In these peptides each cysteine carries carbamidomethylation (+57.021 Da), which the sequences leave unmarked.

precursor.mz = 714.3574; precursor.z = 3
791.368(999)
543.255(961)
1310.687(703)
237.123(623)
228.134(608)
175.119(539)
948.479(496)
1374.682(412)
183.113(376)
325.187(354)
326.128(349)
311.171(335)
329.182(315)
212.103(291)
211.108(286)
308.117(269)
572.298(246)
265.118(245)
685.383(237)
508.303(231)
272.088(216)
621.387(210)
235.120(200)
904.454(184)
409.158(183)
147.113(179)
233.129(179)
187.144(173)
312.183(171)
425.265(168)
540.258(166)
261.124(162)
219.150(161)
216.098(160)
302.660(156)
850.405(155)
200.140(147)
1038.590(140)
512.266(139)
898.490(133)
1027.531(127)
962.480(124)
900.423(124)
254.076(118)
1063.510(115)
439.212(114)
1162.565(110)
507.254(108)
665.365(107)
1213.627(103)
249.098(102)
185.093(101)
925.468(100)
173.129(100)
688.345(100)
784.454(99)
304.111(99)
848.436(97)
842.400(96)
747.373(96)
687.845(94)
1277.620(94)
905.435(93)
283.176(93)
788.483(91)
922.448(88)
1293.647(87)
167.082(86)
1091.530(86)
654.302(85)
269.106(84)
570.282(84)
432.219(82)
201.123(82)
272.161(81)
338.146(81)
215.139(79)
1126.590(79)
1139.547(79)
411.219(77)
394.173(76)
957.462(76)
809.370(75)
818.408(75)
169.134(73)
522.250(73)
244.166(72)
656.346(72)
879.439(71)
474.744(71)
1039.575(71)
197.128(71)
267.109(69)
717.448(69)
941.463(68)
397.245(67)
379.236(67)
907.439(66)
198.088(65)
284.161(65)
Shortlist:
#1 LNTIGMHPSVENYLM[Oxidation]LHR (confidence 99%)
Modifications: oxidation on M15; Elemental formula: C93H149N27O27S2; Monoisotopic mass: 2140.0558 Da; Precursor error: -2.5 ppm; Share of listed intensity explained: 40%; Bonds covered: 13 of 17; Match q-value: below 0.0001; Organism: Echinococcus multilocularis; Neutral mass: 2140.050 Da; Order not fixed by the main ion series: L1-N2, G5-H7, S9-V10
What each peak is: y1 = 175.12; a2 = 200.14; b2-17 = 211.11; b2 = 228.13; int(TIG) = 272.16; int(PSV) = 284.16; b3-18 = 311.17; y2 = 312.18; int(GMH) = 326.13; b3 = 329.18; y3 = 425.27; int(IGMH) = 439.21; y4 = 572.30; y5-64 = 621.39; y5 = 685.38; y11(2+) = 687.85; y11(2+) 13C = 688.35; y12-18(2+) = 747.37; y14-64(2+) = 818.41; y6 = 848.44; y14(2+) = 850.41; y7-64 = 898.49; y16-64(2+) = 925.47; y16-18(2+) = 948.48; y16(2+) = 957.46; y7 = 962.48; y8-64 = 1027.53; y8 = 1091.53; b11-17 = 1162.57; y10-64 = 1213.63; y10 = 1277.62; y11-64 = 1310.69; y11 = 1374.68

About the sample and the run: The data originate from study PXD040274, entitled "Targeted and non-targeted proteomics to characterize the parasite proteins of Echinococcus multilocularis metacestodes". The sample material stems from Echinococcus multilocularis. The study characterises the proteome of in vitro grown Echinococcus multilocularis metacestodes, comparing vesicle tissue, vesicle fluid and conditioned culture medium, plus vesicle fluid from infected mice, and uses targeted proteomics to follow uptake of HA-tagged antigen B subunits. Conditions of this sample: material: metacestode vesicle tissue; method: nanoLC C18, Q Exactive, data-dependent label-free. Digest: trypsin. Fragmentation used: HCD.